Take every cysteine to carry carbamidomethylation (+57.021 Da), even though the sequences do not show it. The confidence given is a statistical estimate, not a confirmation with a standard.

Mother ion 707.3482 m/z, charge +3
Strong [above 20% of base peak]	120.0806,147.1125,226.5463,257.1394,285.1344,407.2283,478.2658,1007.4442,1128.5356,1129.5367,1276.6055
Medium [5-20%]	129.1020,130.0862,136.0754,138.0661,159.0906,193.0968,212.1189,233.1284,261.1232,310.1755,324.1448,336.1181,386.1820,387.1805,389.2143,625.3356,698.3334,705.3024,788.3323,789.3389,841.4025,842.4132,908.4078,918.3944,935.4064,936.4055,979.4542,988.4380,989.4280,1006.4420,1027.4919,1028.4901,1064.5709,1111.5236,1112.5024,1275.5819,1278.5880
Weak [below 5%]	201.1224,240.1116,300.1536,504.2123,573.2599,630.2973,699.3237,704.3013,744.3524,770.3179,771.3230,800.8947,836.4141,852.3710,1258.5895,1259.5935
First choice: GYDIAIDIFGSDHHGHLPR - 0.90
Molecular formula: C95H138N28O28 | Explained intensity: 7% | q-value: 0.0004 | Source protein: Arginine--tRNA ligase (argS, H9UA12) | Residues: 317-335 | Protein's organism: Fervidobacterium pennivorans | Neutral mass: 2119.023 Da | Order not shown by the fragments: G1-D3, D7-I8, F9-R19
Marked peaks:
1259.5935: y11+
630.2973: y11++
744.3524: y13++
800.8947: y14++
836.4141: y15++
336.1181: b3+
193.0968: a2+
120.0806: Imm-F
136.0754: Imm-Y
Further peaks fit a co-eluting peptide: HFTWSEFAPYK, 2+, precursor 706.83. Ions: y1+ 147.1125, b2+ 285.1344, y2+ 310.1755, b3+ 386.1820, y3+ 407.2283, b6+ 788.3323, y7+ 841.4025

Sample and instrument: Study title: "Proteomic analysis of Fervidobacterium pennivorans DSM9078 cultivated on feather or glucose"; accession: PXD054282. The material is from Fervidobacterium pennivorans DSM 9078. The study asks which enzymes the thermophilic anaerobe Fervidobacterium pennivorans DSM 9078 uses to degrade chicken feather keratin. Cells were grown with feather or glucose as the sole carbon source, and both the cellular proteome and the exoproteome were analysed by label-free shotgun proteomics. Sample conditions: strain: DSM 9078; genome: CP003260. Protein digestion was performed with trypsin. Source instrument: Orbitrap Exploris 480.